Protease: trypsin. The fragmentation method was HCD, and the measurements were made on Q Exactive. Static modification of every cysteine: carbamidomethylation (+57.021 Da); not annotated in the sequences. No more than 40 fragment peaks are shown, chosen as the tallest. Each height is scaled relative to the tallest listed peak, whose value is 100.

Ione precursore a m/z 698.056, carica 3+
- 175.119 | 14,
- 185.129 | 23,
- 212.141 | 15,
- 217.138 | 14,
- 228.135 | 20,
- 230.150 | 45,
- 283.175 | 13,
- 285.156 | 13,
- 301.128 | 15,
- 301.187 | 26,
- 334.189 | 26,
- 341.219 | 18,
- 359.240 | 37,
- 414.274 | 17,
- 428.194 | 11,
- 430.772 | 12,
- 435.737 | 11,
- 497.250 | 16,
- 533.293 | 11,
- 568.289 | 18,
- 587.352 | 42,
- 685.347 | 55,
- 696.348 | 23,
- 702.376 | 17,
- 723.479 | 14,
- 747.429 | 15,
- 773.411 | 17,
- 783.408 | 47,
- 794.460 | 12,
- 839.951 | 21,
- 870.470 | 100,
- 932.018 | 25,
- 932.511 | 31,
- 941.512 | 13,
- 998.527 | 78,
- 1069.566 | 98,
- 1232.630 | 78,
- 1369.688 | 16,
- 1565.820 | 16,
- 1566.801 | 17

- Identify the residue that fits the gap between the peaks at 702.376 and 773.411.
  Observed 71.035, residue mass 71.037, matched to alanine (A).

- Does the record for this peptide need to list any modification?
  Yes (deamidation on N17).

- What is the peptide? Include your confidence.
  TKAIIPVHYAGAPADIN(+0.98)AIR (confidence 0.99)

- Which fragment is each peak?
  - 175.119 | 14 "y1+",
- 185.129 | 23 "internal-AI",
- 212.141 | 15 "b2-H2O+",
- 217.138 | 14 "none",
- 228.135 | 20 "none",
- 230.150 | 45 "b2+",
- 283.175 | 13 "b3-H2O+",
- 285.156 | 13 "none",
- 301.128 | 15 "internal-HY",
- 301.187 | 26 "b3+",
- 334.189 | 26 "internal-PVH",
- 341.219 | 18 "none",
- 359.240 | 37 "y3+",
- 414.274 | 17 "b4+",
- 428.194 | 11 "none",
- 430.772 | 12 "b8++",
- 435.737 | 11 "y8++",
- 497.250 | 16 "internal-PVHY",
- 533.293 | 11 "none",
- 568.289 | 18 "internal-PVHYA",
- 587.352 | 42 "y5+",
- 685.347 | 55 "y13++",
- 696.348 | 23 "none",
- 702.376 | 17 "y6+",
- 723.479 | 14 "b7+",
- 747.429 | 15 "none",
- 773.411 | 17 "y7+",
- 783.408 | 47 "y15++",
- 794.460 | 12 "none",
- 839.951 | 21 "y16++",
- 870.470 | 100 "y8+",
- 932.018 | 25 "y18++",
- 932.511 | 31 "none",
- 941.512 | 13 "y9+",
- 998.527 | 78 "y10+",
- 1069.566 | 98 "y11+",
- 1232.630 | 78 "y12+",
- 1369.688 | 16 "y13+",
- 1565.820 | 16 "y15+",
- 1566.801 | 17 "none"

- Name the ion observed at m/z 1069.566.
  m/z 1069.566 is assigned as y11+, that is, the last 11 residues (AGAPADINAIR), charge 1+.

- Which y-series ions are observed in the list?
  y1, y3, y5, y6, y7, y8, y9, y10, y11, y12, y13, y15, y16 and y18.

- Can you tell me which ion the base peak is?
  m/z: 870.470 | Ion: y8+ | Description: the last 8 residues (PADINAIR), charge 1+

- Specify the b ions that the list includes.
  b2, b3, b4, b7 and b8.